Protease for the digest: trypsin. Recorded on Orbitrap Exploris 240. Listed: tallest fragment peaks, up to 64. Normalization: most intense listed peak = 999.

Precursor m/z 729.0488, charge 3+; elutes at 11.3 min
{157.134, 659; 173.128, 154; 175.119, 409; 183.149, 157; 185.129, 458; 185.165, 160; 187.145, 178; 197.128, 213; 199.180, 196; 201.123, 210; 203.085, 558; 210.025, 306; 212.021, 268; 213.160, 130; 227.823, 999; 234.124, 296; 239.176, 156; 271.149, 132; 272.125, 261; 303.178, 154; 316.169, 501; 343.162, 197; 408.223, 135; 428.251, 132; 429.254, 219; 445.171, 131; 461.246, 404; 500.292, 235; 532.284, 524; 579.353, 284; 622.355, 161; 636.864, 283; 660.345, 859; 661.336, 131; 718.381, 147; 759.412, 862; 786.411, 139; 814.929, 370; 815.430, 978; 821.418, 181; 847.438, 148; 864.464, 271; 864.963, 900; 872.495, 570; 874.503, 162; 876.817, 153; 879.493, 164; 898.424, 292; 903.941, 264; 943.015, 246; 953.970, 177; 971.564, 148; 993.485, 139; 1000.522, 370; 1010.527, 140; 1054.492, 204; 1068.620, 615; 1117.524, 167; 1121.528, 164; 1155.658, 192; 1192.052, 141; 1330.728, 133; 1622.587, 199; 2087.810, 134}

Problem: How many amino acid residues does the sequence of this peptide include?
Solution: Residues: 22.

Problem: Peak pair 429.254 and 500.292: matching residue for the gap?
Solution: A difference of 71.038 is observed; it matches alanine (A), residue mass 71.037.

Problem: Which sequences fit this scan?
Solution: AIMLAADETNSPVIVQASAGAR - 0.99

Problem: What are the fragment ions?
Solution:
m/z 175.119: y_1
m/z 303.178: y_3
m/z 461.246: y_5
m/z 532.284: y_6
m/z 660.345: y_7
m/z 759.412: y_8
m/z 872.495: y_9
m/z 971.564: y_10
m/z 1068.620: y_11
m/z 1155.658: y_12
m/z 185.129: b_2
m/z 316.169: b_3
m/z 429.254: b_4
m/z 500.292: b_5
m/z 1117.524: b_11
m/z 157.134: a_2

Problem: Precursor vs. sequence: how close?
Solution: Expected m/z 729.0476; deviation +1.7 ppm.

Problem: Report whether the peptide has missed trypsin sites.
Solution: No, none.